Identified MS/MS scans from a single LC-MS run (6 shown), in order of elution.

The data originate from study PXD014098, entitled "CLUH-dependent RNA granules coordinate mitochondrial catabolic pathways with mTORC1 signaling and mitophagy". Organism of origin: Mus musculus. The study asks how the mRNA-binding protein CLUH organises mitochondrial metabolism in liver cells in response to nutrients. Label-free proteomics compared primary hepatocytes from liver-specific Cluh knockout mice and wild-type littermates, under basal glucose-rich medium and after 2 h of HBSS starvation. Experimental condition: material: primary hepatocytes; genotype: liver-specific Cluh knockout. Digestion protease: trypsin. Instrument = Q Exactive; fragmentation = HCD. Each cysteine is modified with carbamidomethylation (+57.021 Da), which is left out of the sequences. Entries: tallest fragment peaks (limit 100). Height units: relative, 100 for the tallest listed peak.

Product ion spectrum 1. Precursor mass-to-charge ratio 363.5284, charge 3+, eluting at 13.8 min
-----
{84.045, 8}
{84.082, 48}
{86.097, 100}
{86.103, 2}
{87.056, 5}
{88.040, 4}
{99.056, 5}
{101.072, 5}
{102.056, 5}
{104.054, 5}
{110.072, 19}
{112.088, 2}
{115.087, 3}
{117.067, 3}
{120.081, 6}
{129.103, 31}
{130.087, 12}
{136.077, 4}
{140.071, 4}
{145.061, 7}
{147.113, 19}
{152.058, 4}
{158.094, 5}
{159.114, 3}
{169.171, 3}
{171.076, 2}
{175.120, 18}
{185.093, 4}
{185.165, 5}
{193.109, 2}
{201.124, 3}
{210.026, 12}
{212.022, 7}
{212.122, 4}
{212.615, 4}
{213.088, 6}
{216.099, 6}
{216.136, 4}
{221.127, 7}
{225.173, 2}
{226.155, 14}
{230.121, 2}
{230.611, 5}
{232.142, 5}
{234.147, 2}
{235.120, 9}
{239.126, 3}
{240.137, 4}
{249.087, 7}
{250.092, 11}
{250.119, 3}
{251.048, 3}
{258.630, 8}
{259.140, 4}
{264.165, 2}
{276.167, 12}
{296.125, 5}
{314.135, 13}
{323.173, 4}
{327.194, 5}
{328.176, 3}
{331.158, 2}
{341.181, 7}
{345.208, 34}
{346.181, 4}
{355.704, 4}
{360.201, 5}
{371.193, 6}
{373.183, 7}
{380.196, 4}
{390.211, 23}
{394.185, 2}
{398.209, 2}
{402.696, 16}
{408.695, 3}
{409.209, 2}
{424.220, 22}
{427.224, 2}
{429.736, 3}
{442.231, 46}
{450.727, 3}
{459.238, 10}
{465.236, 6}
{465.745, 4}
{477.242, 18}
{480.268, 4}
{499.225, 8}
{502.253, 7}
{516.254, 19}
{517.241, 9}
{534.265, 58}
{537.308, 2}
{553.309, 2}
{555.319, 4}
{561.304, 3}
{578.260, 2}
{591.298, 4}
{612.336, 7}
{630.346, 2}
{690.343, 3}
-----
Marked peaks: 175.120 y1 +R, 276.167 y2 +T, 390.211 y3 +N, 477.242 y4 +S, 239.126 y4++, 534.265 y5 +G, 226.155 b2 +KP, 341.181 b3 +D, 442.231 b4 +T, 555.319 b5 +L, 612.336 b6 +G, 158.094 y1-NH3, 259.140 y2-NH3, 373.183 y3-NH3, 230.121 y4-H2O++, 230.611 y4-NH3++, 516.254 y5-H2O, 517.241 y5-NH3, 258.630 y5-H2O++, 323.173 b3-H2O, 424.220 b4-H2O, 212.615 b4-H2O++, 537.308 b5-H2O, 398.209 b8-H2O++, 117.067 int GS-CO, 145.061 int GS, 185.093 int PD-CO, 213.088 int PD, 216.099 int NT, 296.125 int PDT-H2O, 314.135 int PDT, 84.082 K-NH3 immonium, 86.097 L/I immonium, 87.056 N immonium, 88.040 D immonium, 112.088 R-NH3 immonium
Proposed peptide: KPDTLGSNTR
Match probability: 99%
Also possible: n/a

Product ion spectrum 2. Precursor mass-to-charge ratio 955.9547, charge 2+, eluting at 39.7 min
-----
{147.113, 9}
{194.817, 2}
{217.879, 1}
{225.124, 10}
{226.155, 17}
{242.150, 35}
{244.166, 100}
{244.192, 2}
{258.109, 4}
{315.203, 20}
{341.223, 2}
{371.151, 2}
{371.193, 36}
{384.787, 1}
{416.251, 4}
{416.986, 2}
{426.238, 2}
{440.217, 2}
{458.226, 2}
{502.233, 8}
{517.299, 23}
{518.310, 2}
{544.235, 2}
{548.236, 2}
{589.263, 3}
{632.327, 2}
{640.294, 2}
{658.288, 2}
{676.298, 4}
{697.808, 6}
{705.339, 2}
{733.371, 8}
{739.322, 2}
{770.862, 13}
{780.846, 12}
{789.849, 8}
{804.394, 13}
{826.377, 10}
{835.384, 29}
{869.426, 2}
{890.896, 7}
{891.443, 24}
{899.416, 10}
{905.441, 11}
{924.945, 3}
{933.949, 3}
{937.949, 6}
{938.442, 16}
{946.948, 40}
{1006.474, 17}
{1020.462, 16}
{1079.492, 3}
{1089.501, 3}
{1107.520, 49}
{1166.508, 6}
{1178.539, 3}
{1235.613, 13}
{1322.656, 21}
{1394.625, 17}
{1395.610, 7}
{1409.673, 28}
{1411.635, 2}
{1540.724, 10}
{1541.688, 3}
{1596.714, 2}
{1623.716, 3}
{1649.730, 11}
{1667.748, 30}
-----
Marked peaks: 147.113 y1 +K, 244.166 y2 +P, 315.203 y3 +A, 416.251 y4 +T, 517.299 y5 +T, 632.327 y6 +D, 733.371 y7 +T, 891.443 y9 +SA, 1006.474 y10 +D, 1235.613 y12 +KT, 1322.656 y13 +S, 1409.673 y14 +S, 705.339 y14++, 1540.724 y15 +M, 770.862 y15++, 835.384 y16++ +E, 899.416 y17++ +Q, 242.150 b2 +LQ, 371.193 b3 +E, 502.233 b4 +M, 589.263 b5 +S, 676.298 b6 +S, 804.394 b7 +K, 905.441 b8 +T, 1020.462 b9 +D, 1178.539 b11 +SA, 640.294 b12++ +T, 1394.625 b13 +D, 697.808 b13++, 1596.714 b15 +TT, 1667.748 b16 +A, 226.155 y2-H2O, 826.377 y16-H2O++, 890.896 y17-NH3++, 225.124 b2-NH3, 658.288 b6-H2O, 739.322 b14-H2O++, 789.849 b15-H2O++, 1649.730 b16-H2O, 946.948 prec-H2O++, 258.109 int QE
Proposed peptide: LQEMSSKTDSATDTTAPK
Match probability: 99%
Also possible: n/a

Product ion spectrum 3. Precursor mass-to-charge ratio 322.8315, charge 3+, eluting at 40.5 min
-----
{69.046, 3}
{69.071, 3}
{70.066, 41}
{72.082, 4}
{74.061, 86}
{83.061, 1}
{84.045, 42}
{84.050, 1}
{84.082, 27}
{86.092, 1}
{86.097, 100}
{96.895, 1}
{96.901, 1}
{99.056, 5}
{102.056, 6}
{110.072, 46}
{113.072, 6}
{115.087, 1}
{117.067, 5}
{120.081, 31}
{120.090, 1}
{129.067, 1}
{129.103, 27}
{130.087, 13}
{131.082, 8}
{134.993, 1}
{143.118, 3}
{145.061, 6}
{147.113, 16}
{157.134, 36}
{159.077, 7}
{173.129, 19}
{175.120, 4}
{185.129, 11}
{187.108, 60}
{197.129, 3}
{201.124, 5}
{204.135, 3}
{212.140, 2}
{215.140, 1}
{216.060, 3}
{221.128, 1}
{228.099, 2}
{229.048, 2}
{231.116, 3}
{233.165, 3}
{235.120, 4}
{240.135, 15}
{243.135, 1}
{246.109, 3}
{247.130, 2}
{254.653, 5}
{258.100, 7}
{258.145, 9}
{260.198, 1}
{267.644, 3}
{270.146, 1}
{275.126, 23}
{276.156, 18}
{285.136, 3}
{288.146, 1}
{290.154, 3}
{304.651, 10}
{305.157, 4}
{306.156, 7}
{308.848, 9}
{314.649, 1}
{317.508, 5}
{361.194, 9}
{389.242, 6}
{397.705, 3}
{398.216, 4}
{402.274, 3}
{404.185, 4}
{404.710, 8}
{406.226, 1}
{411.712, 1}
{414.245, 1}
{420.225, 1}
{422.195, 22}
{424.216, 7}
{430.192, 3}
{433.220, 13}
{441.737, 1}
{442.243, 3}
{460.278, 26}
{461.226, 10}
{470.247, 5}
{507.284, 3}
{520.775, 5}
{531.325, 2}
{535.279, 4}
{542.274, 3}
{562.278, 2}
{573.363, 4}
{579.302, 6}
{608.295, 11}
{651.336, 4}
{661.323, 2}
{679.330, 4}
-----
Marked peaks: 187.108 y2 +PA, 461.226 y4 +HH, 231.116 y4++, 608.295 y5 +F, 304.651 y5++, 361.194 y6++ +L, 404.710 y7++ +S, 433.220 y8++ +G, 159.077 b2 +TG, 246.109 b3 +S, 306.156 y3-H2O, 424.216 y8-H2O++, 228.099 b3-H2O, 74.061 a1, 131.082 a2, 117.067 int GS-CO, 145.061 int GS, 173.129 int SL-CO, 201.124 int SL, 235.120 int HP, 240.135 int GSL-H2O, 247.130 int HH-CO, 258.145 int GSL, 275.126 int HH, 285.136 int FH, 398.216 int LFH, 422.195 int FHH, 535.279 int LFHH, 70.066 P immonium, 86.097 L/I immonium, 110.072 H immonium, 120.081 F immonium
Proposed peptide: TGSLFHHPA
Match probability: 99%
Also possible: n/a

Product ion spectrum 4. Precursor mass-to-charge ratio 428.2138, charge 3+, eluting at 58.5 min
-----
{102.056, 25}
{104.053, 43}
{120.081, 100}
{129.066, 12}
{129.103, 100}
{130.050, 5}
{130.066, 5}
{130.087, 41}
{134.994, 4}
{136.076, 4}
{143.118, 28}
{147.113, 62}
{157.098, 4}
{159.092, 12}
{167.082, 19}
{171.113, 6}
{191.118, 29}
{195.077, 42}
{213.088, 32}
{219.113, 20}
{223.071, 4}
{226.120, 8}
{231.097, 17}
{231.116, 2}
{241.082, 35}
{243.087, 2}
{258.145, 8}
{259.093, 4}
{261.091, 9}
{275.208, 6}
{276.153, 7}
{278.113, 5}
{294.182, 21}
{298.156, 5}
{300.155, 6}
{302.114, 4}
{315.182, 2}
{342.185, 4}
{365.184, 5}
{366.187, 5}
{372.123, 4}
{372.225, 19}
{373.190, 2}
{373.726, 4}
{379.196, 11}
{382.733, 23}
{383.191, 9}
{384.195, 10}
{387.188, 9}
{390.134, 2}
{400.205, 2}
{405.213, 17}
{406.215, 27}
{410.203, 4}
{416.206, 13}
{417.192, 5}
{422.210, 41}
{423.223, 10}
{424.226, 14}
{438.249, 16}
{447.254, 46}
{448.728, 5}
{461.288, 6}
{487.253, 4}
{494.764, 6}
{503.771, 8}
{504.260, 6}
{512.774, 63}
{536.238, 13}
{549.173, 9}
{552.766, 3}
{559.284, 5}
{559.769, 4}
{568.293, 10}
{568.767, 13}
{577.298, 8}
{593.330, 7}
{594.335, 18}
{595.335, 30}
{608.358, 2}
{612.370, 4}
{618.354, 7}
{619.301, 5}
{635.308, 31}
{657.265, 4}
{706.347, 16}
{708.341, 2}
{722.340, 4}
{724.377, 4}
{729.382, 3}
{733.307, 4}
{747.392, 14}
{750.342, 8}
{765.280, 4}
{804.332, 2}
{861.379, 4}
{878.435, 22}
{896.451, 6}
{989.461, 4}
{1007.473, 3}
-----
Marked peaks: 147.113 y1 +K, 275.208 y2 +K, 461.288 y3 +W, 608.358 y4 +F, 382.733 y5++ +R, 447.254 y6++ +E, 512.774 y7++ +M, 342.185 y7+++, 577.298 y8++ +E, 259.093 b2 +EE, 390.134 b3 +M, 568.767 b8++, 129.103 y1-H2O, 130.087 y1-NH3, 438.249 y6-H2O++, 503.771 y7-H2O++, 504.260 y7-NH3++, 568.293 y8-H2O++, 241.082 b2-H2O, 372.123 b3-H2O, 657.265 b5-H2O, 804.332 b6-H2O, 102.056 a1, 231.097 a2, 422.210 prec-H2O+++, 261.091 int EM, 315.182 int WK, 417.192 int MER, 618.354 int RFWK, 619.301 int ERFW, 104.053 M immonium, 120.081 F immonium, 159.092 W immonium
Proposed peptide: EEMERFWKK
Match probability: 99%
Also possible: n/a

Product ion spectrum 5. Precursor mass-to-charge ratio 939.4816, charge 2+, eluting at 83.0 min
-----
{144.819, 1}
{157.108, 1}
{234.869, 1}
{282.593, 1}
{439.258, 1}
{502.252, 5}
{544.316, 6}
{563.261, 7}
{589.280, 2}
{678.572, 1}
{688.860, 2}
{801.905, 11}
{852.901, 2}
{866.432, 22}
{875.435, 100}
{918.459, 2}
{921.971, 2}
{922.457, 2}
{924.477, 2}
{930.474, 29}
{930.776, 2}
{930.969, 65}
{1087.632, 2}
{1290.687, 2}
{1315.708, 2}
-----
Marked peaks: 502.252 y4, 589.280 y5 +S, 1315.708 y12, 563.261 b4, 688.860 b12++, 801.905 b14++ +PE, 866.432 b15++ +E, 930.474 prec-H2O++, 930.969 prec-NH3++
Proposed peptide: RYNERVMGLGLSPEEK
Match probability: 90%
Also possible: n/a

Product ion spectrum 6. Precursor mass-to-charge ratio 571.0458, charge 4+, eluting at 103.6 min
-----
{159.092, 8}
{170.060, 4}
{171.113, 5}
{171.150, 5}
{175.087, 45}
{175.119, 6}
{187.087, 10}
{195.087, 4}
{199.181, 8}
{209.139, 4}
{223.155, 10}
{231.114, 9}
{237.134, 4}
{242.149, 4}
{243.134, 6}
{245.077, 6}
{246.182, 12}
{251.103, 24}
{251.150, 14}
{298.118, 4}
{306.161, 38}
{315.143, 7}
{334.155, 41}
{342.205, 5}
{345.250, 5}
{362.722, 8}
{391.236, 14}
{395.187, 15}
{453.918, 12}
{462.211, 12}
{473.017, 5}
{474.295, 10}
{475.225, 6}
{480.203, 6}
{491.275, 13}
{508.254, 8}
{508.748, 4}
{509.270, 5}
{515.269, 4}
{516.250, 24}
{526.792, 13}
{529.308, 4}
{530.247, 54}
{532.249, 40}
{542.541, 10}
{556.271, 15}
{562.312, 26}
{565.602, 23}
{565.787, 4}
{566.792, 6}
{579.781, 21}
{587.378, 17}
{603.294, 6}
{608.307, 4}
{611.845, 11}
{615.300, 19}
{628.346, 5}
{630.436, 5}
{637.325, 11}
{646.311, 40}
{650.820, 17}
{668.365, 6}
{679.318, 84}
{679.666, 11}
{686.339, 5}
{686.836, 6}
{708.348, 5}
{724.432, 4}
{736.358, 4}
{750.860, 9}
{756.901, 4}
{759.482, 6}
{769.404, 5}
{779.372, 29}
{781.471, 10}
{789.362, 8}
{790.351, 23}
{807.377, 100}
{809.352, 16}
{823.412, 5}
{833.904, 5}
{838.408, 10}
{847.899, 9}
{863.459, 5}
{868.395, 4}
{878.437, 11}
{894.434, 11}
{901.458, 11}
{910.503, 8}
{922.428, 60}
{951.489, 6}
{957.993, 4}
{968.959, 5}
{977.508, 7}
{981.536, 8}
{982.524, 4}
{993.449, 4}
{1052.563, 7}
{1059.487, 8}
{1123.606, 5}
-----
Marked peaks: 246.182 y2 +VK, 345.250 y3 +V, 474.295 y4 +E, 587.378 y5 +I, 724.432 y6 +H, 362.722 y6++, 242.149 y6+++, 391.236 y7++ +G, 910.503 y8 +E, 981.536 y9 +A, 491.275 y9++, 526.792 y10++ +A, 1123.606 y11 +A, 562.312 y11++, 611.845 y12++ +V, 453.918 y13+++ +H, 668.365 y19+++, 809.352 b7, 922.428 b8 +L, 1059.487 b9 +H, 530.247 b9++, 579.781 b10++ +V, 615.300 b11++ +A, 650.820 b12++ +A, 686.339 b13++ +A, 750.860 b14++ +E, 779.372 b15++ +G, 847.899 b16++ +H, 565.602 b16+++, 603.294 b17+++ +I, 968.959 b18++ +E, 646.311 b18+++, 251.103 a2, 894.434 a8, 566.792 prec-NH3++++, 171.113 int VA, 195.087 int GH, 209.139 int HV-CO, 223.155 int LH-CO, 237.134 int HV, 243.134 int IE, 251.150 int LH, 342.205 int IEV, 686.836 b13++ isotope
Proposed peptide: DYDSRTALHVAAAEGHIEVVK
Match probability: 99%
Also possible: n/a
Probable second peptide in the scan: FWQFGGNER, charge 2, m/z 570.77; its peaks: 175.119 y1, 334.155 b2, 475.225 y4, 532.249 y5, 679.318 y6, 807.377 y7